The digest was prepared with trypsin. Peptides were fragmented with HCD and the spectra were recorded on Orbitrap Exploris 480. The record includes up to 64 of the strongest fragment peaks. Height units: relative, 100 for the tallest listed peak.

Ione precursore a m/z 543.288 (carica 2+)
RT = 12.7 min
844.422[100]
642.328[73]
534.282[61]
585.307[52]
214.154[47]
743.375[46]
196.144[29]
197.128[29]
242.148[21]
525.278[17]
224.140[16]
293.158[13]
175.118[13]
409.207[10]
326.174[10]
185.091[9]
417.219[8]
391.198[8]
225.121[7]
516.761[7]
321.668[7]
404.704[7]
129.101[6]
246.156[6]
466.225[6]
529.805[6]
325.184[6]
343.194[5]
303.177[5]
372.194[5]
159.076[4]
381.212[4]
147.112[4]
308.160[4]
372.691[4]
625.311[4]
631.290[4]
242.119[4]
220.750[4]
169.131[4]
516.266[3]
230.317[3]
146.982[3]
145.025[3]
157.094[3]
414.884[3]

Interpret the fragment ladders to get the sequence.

The precursor is at m/z 543.288, its charge is 2+, and its neutral mass is 1084.561 Da.

y ladder (C-terminus first), start = water + proton (19.018):
y1 175.118: +156.100 = R
y2 246.156: +71.038 = A
y3 303.177: +57.021 = G
y4 417.219: +114.042 = N
y6 585.307: +168.088 = tentatively A + P, order unknown
y7 642.328: +57.021 = G
y8 743.375: +101.047 = T
y9 844.422: +101.047 = T
Step from the last y ion to MH+: 241.15 = tentatively L/I + Q, order unknown

b series | from N-terminus | start H+ (1.007):
b2 242.148: +241.141 = tentatively L/I + Q, order unknown
b3 343.194: +101.046 = T

Reading, N- to C-terminus: [241.141]TTG[168.088]NGAR (unresolved stretches are given as masses).

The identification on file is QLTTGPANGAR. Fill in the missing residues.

The gap of 241.141 is QL, calculated 241.143.
The gap of 168.088 is PA, calculated 168.090.
Peptide mass: 1084.563 Da (calculated).

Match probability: 0.99
Explained peaks:
| m/z | ion |
|---|---|
| 159.08 | int. TG |
| 175.12 | y1 |
| 214.15 | a2 |
| 224.14 | b2-18 |
| 225.12 | b2-17 |
| 242.15 | b2 |
| 246.16 | y2 |
| 293.16 | y6^2 |
| 303.18 | y3 |
| 321.67 | y7^2 |
| 325.18 | b3-18 |
| 326.17 | b3-17 |
| 343.19 | b3 |
| 372.19 | y8^2 |
| 417.22 | y4 |
| 534.28 | parent-18^2 |
| 585.31 | y6 |
| 625.31 | y7-17 |
| 642.33 | y7 |
| 743.38 | y8 |
| 844.42 | y9 |